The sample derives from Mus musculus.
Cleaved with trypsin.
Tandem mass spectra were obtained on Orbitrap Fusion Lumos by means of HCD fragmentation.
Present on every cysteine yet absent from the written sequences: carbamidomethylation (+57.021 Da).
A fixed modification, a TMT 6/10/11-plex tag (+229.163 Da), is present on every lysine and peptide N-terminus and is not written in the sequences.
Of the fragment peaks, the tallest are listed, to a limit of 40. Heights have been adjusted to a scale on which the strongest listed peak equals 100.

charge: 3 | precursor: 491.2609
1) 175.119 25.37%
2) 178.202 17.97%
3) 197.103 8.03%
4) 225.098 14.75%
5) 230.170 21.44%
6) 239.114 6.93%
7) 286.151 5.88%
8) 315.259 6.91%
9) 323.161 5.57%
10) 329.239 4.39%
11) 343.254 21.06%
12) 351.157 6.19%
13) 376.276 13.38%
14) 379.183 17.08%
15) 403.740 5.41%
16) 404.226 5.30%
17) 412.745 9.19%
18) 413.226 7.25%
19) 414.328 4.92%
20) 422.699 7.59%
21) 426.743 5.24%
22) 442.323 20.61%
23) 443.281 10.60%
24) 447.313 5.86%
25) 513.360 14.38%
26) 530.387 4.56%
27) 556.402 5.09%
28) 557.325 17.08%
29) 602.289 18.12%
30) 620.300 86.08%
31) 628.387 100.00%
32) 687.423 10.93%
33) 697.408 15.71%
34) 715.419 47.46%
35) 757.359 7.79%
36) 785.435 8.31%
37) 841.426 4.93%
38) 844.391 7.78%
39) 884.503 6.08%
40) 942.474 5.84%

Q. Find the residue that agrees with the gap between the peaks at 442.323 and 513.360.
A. Measured gap 71.037 versus residue mass 71.037: a match to alanine (A).

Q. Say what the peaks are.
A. 175.119 y1 +R, 404.226 y3 +TQ, 620.300 y5 +ES, 757.359 y6 +H, 379.183 y6²⁺, 844.391 y7 +S, 422.699 y7²⁺, 343.254 b1 +L, 442.323 b2 +V, 513.360 b3 +A, 628.387 b4 +D, 715.419 b5 +S, 426.743 b6²⁺ +H, 286.151 y2-NH3, 602.289 y5-H2O, 697.408 b5-H2O, 315.259 a1, 414.328 a2, 687.423 a5, 197.103 internal SH-CO, 225.098 internal SH, 230.170 whole tag

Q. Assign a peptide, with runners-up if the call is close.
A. LVADSHESTQR
ID confidence: 99%
Next best: none

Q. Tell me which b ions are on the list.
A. b1, b2, b3, b4, b5 and b6.

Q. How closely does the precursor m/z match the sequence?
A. -1.4 ppm, based on a calculated m/z of 491.2616.